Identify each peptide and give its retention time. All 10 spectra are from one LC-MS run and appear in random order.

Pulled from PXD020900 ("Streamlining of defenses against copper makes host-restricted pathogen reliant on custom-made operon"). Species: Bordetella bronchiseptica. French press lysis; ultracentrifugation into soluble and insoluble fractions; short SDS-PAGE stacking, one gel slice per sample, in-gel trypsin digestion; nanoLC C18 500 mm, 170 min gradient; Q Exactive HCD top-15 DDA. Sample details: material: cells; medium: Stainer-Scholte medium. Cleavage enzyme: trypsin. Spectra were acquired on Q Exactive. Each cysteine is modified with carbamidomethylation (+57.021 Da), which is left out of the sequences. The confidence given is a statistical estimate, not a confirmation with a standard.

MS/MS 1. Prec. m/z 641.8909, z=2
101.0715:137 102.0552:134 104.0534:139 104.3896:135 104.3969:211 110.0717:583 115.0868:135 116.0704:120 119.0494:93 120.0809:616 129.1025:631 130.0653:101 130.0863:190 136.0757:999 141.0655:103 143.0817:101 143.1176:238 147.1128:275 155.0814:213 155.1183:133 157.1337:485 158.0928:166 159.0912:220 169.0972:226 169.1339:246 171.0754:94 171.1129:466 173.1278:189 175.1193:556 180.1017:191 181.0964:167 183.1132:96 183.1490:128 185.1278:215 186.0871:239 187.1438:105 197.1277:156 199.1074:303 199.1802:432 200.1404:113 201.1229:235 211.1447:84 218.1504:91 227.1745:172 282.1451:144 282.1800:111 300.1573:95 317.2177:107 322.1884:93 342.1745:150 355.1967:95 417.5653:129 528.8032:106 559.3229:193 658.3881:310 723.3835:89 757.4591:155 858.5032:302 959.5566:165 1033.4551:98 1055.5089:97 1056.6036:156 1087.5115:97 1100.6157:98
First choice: LLPTTVVNQVAK
ID confidence: 99%
Ions assigned:
ion	m/z
y1-H2O+	129.1025
a2+	199.1802
y6+	658.3881
y8+	858.5032
y1+	147.1128
y2-NH3+	201.1229
y5+	559.3229
y1-NH3+	130.0863
b2+	227.1745
y9+	959.5566
y10+	1056.6036
y7+	757.4591
internal VNQ	342.1745
internal PTT-H2O	282.1451
immonium Q	101.0715
y2-H2O+	200.1404
y3+	317.2177
y10++	528.8032
internal PTT	300.1573
y2+	218.1504
RT: 142.4 min

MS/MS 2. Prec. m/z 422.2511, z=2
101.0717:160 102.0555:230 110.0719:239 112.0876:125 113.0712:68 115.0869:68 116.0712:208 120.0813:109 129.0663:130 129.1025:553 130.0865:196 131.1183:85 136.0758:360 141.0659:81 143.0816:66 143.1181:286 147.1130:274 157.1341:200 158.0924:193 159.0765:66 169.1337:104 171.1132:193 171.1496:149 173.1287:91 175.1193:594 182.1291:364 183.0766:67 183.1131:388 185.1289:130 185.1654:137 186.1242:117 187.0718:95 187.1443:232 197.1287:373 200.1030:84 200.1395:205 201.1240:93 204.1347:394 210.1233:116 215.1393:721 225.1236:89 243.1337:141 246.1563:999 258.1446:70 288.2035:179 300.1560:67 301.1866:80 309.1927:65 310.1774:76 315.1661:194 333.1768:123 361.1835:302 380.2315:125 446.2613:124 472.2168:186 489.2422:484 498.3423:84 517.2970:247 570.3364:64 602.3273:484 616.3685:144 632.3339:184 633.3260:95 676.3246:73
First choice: QVVALEGK
ID confidence: 99%
Ions assigned:
ion	m/z
y1-H2O+	129.1025
y2+	204.1347
y1+	147.1130
y5+	517.2970
immonium E	102.0555
a2+	200.1395
y1-NH3+	130.0865
y3-H2O+	315.1661
a1+	101.0717
y6+	616.3685
b4-H2O+	380.2315
y4+	446.2613
y3+	333.1768
y2-H2O+	186.1242
b2-H2O+	210.1233
b3-NH3+	310.1774
b3-H2O+	309.1927
RT: 58.6 min

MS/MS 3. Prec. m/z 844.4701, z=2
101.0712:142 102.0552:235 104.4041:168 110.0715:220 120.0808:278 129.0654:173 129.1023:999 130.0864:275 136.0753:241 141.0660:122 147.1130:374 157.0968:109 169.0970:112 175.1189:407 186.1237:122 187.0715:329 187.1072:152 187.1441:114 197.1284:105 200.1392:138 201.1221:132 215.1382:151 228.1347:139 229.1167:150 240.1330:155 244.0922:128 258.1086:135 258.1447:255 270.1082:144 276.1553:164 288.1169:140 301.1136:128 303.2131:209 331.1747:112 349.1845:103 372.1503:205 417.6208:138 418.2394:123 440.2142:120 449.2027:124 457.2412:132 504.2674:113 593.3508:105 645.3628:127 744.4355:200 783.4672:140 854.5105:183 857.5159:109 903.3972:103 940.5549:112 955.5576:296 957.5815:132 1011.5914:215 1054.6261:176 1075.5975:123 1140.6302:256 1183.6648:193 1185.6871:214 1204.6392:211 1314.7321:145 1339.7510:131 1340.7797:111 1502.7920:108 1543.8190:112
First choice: GKYGVEVTATVTPLPR
ID confidence: 99%
Ions assigned:
ion	m/z
y1+	175.1189
y9+	955.5576
immonium Y	136.0753
immonium E	102.0552
y11+	1183.6648
y8+	854.5105
y10+	1054.6261
y7+	783.4672
y13+	1339.7510
internal YGVE	449.2027
b2+	186.1237
b2-NH3+	169.0970
b3-H2O+	331.1747
b3+	349.1845
Likely interfering peptide: AGENIEAM[+15.9949]IVNIDRK (2+, m/z 844.93): b2+ 129.0654, y1+ 147.1130, b3+ 258.1086, y2+ 303.2131, b4+ 372.1503, y3+ 418.2394, y5+ 645.3628, y6+ 744.4355, y7+ 857.5159, y9+ 1075.5975, y10+ 1204.6392
RT: 133.3 min

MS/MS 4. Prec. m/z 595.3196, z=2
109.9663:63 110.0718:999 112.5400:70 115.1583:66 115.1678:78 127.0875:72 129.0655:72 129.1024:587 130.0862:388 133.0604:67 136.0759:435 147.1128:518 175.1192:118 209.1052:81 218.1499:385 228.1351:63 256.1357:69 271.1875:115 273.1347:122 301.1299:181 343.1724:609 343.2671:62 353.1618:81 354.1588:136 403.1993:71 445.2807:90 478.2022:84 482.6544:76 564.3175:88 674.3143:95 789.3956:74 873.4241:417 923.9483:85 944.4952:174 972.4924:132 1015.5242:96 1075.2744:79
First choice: RADPAYAAGVAK
ID confidence: 99%
Ions assigned:
ion	m/z
b3+	343.1724
y1-H2O+	129.1024
y1+	147.1128
immonium Y	136.0759
b9+	873.4241
y1-NH3+	130.0862
y2+	218.1499
y10-H2O+	944.4952
b10+	972.4924
y11-H2O+	1015.5242
b6+	674.3143
y5+	445.2807
internal AG	129.0655
internal PAYA	403.1993
internal AGV	228.1351
RT: 46.9 min

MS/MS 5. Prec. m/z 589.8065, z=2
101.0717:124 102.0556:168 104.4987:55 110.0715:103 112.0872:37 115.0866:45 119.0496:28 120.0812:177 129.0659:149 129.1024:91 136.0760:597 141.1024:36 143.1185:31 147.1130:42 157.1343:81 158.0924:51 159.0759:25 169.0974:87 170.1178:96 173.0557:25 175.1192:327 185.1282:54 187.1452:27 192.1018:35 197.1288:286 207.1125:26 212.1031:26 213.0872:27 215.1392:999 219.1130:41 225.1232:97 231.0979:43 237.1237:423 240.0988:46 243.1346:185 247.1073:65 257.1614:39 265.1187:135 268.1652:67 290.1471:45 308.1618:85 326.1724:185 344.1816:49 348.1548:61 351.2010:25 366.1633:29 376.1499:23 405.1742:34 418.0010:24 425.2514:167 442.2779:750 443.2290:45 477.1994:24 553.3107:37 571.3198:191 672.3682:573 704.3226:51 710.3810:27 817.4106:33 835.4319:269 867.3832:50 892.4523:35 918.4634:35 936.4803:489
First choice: EITYTEPAVR
ID confidence: 99%
Ions assigned:
ion	m/z
a2+	215.1392
y4+	442.2779
immonium Y	136.0760
y6+	672.3682
y8+	936.4803
internal TY-CO	237.1237
y1+	175.1192
y7+	835.4319
y5+	571.3198
b2+	243.1346
b3-H2O+	326.1724
a1+	102.0556
y4-NH3+	425.2514
internal TY	265.1187
b2-H2O+	225.1232
internal PA	169.0974
internal PAV	268.1652
internal TY-H2O	247.1073
internal TYT-H2O	348.1548
y1-NH3+	158.0924
b3+	344.1816
internal TE	231.0979
y2-NH3+	257.1614
y5-H2O+	553.3107
immonium R-NH3	112.0872
internal PA-CO	141.1024
y8-H2O+	918.4634
internal TYT	366.1633
internal TE-H2O	213.0872
RT: 97.5 min

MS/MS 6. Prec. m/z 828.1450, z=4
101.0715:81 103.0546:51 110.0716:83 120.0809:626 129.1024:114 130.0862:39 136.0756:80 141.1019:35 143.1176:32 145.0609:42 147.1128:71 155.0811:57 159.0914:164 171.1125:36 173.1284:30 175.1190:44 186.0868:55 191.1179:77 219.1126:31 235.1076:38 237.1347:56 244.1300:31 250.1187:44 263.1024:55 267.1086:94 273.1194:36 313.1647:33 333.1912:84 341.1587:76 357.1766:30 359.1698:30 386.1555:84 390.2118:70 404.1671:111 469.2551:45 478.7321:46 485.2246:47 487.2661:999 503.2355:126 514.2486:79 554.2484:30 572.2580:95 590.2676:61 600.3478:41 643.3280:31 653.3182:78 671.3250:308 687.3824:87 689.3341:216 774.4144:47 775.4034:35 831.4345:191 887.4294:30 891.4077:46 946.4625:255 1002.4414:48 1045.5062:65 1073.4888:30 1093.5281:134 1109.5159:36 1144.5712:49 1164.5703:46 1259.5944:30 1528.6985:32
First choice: EHHVSVPTSAVDEDKLESGQAFDGSSIPGWK
ID confidence: 99%
Ions assigned:
ion	m/z
y4+	487.2661
immonium F	120.0809
b6-H2O+	671.3250
y9+	946.4625
b6+	689.3341
y8+	831.4345
immonium W	159.0914
y10+	1093.5281
b4+	503.2355
y1-H2O+	129.1024
b3+	404.1671
b5-H2O+	572.2580
b2+	267.1086
y6+	687.3824
b3-H2O+	386.1555
y2+	333.1912
immonium H	110.0716
immonium Q	101.0715
b10-H2O++	514.2486
internal AF-CO	191.1179
internal PGW	341.1587
y1+	147.1128
y3+	390.2118
b10+	1045.5062
b5+	590.2676
internal PG	155.0811
internal HV	237.1347
internal FD	263.1024
internal GQ	186.0868
b11+	1144.5712
y7+	774.4144
b4-H2O+	485.2246
y11+	1164.5703
b9-H2O++	478.7321
y4-H2O+	469.2551
internal SG	145.0609
y5+	600.3478
y1-NH3+	130.0862
internal FD-CO	235.1076
internal SGQ	273.1194
internal AV	171.1125
internal AV-CO	143.1176
internal DK	244.1300
internal AF	219.1126
internal PTSA	357.1766
b12+	1259.5944
b8+	887.4294
RT: 167.2 min

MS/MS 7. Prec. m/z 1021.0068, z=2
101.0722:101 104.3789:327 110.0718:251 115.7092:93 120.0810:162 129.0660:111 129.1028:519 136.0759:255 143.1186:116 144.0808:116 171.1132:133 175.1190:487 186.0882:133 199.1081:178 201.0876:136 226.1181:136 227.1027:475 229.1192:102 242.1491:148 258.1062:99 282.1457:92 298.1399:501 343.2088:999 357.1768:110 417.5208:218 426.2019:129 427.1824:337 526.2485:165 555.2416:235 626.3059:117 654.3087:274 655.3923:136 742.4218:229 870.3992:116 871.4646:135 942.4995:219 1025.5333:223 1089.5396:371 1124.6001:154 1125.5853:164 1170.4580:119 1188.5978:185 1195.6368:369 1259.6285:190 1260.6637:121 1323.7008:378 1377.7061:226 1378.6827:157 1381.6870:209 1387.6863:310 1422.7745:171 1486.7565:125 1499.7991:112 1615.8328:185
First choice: GAPEAEVQAVM[+15.9949]AESQALPAR
ID confidence: 99%
Ions assigned:
ion	m/z
y3+	343.2088
internal APE	298.1399
y1+	175.1190
y13-CH4SO+	1323.7008
y10+	1089.5396
y12-CH4SO+	1195.6368
internal PEAE	427.1824
y13+	1387.6863
b7+	654.3087
b6+	555.2416
y7+	742.4218
y10-CH4SO+	1025.5333
y9+	942.4995
y12+	1259.6285
y11+	1188.5978
y15+	1615.8328
y14-CH4SO+	1422.7745
internal PEAEV	526.2485
y11-CH4SO+	1124.6001
y6+	655.3923
b3+	226.1181
y8+	871.4646
b5+	426.2019
y14+	1486.7565
b2+	129.0660
internal EVQ	357.1768
a2+	101.0722
RT: 159.7 min

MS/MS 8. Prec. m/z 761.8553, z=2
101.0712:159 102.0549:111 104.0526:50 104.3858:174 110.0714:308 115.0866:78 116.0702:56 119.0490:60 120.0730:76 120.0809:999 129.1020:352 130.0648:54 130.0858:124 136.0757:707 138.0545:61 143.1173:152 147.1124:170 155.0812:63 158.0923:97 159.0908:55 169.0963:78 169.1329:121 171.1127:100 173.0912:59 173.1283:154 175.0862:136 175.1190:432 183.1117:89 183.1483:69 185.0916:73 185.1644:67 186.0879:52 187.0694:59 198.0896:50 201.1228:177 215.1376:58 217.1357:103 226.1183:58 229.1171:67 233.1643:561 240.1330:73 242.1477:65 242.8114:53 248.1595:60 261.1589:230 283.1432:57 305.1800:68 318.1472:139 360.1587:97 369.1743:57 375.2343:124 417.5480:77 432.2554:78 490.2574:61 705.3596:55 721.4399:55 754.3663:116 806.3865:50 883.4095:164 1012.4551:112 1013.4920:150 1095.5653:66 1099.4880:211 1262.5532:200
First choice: LFYSEETYDLSR
ID confidence: 99%
Ions assigned:
ion	m/z
immonium F	120.0809
immonium Y	136.0757
a2+	233.1643
y1+	175.1190
b2+	261.1589
y9+	1099.4880
y10+	1262.5532
internal LS	201.1228
y7+	883.4095
internal LS-CO	173.1283
y3+	375.2343
y6+	754.3663
y8+	1012.4551
immonium E	102.0549
y1-NH3+	158.0923
internal LS-H2O	183.1117
internal DL	229.1171
y4+	490.2574
y6-NH3++	369.1743
RT: 158.1 min

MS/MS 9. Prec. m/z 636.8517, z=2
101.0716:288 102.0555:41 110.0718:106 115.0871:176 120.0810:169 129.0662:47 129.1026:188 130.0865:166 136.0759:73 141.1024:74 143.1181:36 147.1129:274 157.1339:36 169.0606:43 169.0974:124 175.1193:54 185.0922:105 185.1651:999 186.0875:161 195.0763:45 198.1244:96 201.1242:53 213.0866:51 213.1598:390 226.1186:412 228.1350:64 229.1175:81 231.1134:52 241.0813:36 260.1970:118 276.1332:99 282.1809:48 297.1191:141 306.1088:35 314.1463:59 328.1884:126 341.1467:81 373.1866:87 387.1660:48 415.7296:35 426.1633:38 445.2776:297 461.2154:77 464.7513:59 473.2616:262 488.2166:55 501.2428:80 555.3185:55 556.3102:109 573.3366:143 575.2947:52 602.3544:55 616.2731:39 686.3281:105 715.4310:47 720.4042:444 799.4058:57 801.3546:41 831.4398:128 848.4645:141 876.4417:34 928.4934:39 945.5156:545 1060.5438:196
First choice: VLDPQFQGQIK
ID confidence: 99%
Ions assigned:
ion	m/z
a2+	185.1651
y8+	945.5156
y6+	720.4042
internal PQ	226.1186
b2+	213.1598
y4+	445.2776
immonium Q	101.0716
y1+	147.1129
y8++	473.2616
y9+	1060.5438
y1-H2O+	129.1026
immonium F	120.0810
y1-NH3+	130.0865
internal QG	186.0875
y5+	573.3366
y7+	848.4645
y7-NH3+	831.4398
b3+	328.1884
y2+	260.1970
y5-NH3+	556.3102
internal PQFQGQ	686.3281
internal DP-CO	185.0922
internal QF	276.1332
internal PQ-CO	198.1244
internal PQF	373.1866
internal DPQ	341.1467
internal LD	229.1175
internal PQFQ	501.2428
internal QFQG	461.2154
y8-NH3++	464.7513
internal QGQ	314.1463
internal DPQF	488.2166
internal LD-CO	201.1242
internal DP	213.0866
y8-NH3+	928.4934
RT: 119.8 min

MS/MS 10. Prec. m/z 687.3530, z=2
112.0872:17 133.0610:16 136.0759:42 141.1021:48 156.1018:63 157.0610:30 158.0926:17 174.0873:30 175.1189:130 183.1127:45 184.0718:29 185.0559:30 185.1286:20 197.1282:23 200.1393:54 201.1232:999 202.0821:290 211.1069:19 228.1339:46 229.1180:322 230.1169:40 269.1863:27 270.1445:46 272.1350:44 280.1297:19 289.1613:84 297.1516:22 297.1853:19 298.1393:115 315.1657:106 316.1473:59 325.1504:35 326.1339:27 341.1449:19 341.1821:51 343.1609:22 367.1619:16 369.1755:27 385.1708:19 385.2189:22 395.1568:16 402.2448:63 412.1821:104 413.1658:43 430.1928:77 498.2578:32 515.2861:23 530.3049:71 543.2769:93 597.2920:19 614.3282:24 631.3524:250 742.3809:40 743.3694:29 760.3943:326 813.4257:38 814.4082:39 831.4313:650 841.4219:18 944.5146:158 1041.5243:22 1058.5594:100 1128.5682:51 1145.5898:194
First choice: DISNLAETQLNR
ID confidence: 99%
Ions assigned:
ion	m/z
a2+	201.1232
y7+	831.4313
y6+	760.3943
b2+	229.1180
internal SN	202.0821
y5+	631.3524
y10+	1145.5898
y8+	944.5146
y1+	175.1189
b3-H2O+	298.1393
internal ISN	315.1657
b4-H2O+	412.1821
y9+	1058.5594
b5+	543.2769
y2+	289.1613
b4+	430.1928
y4+	530.3049
y3+	402.2448
b3+	316.1473
internal NL-CO	200.1393
y10-NH3+	1128.5682
internal NL	228.1339
y2-NH3+	272.1350
b4-NH3+	413.1658
y6-H2O+	742.3809
y7-NH3+	814.4082
y7-H2O+	813.4257
internal SN-CO	174.0873
internal SN-H2O	184.0718
y5-NH3+	614.3282
y9-NH3+	1041.5243
y3-NH3+	385.2189
internal LA	185.1286
b6-NH3+	597.2920
b2-H2O+	211.1069
immonium R-NH3	112.0872
y1-NH3+	158.0926
RT: 143.2 min